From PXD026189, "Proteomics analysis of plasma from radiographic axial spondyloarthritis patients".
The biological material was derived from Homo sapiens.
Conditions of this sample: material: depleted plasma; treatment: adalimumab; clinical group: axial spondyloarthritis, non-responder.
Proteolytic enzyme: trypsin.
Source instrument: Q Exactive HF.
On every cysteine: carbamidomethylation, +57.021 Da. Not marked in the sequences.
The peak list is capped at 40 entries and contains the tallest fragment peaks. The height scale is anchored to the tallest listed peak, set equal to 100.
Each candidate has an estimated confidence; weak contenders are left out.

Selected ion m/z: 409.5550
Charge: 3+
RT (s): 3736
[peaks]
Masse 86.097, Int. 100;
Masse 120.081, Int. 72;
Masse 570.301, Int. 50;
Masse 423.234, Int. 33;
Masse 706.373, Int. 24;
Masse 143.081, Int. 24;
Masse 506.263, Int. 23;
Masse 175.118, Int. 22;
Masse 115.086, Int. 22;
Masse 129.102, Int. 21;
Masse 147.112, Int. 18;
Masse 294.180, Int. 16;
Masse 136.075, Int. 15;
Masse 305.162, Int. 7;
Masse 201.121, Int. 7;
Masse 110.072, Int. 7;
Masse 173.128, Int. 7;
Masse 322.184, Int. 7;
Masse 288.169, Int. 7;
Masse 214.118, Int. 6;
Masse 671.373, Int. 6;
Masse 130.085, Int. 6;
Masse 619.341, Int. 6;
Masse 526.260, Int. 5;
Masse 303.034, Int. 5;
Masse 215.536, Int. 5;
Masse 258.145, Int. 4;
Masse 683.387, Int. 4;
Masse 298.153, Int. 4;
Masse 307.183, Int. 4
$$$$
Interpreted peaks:
mz,ion
175.118,y1
322.184,y2
423.234,y3
570.301,y4
683.387,y5
143.081,b2
214.118,b3
305.162,y2-NH3
526.260,b7-H2O
115.086,a2
86.097,imm L/I
120.081,imm F
Rank 1: AAAATGTIFTFR
Probability: 99%
Modified residues: none | Theoretical neutral mass: 1225.6455 Da | Precursor mass error: -1.9 ppm | Matched intensity: 66% | Bonds covered: 7 of 11 | Neutral mass: 1225.643 Da